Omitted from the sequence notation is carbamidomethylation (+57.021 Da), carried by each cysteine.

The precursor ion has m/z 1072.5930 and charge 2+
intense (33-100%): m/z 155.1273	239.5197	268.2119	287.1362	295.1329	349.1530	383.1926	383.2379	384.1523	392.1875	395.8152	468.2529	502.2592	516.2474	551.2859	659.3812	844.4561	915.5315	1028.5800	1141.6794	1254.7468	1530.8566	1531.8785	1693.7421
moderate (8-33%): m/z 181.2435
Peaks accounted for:
- 155.1273: y1
- 268.2119: y2
- 383.2379: y3
- 659.3812: y5
- 844.4561: y7
- 1028.5800: y9
- 1141.6794: y10
- 1254.7468: y11
- 1530.8566: y13
Candidate peptides:
  VDQGTLFELILAANYLDIK[Label:13C(6)15N(2)] 0.99
Precursor mass error: +2.7 ppm
Intensity explained: 45%
Bond coverage: 9 of 18
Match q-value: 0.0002
Protein's organism: Homo sapiens
Measured neutral mass: 2143.171 Da

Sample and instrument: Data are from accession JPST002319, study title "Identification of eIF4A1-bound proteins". Origin (species): Homo sapiens. Recorded for this sample: strain: HEK293; material: cells; extract: streptavidin pulldown; silac mix: light naive cells vs heavy SBP-tagged eIF4A1-expressing cells. Protein digestion was performed with trypsin. Spectra from Q Exactive.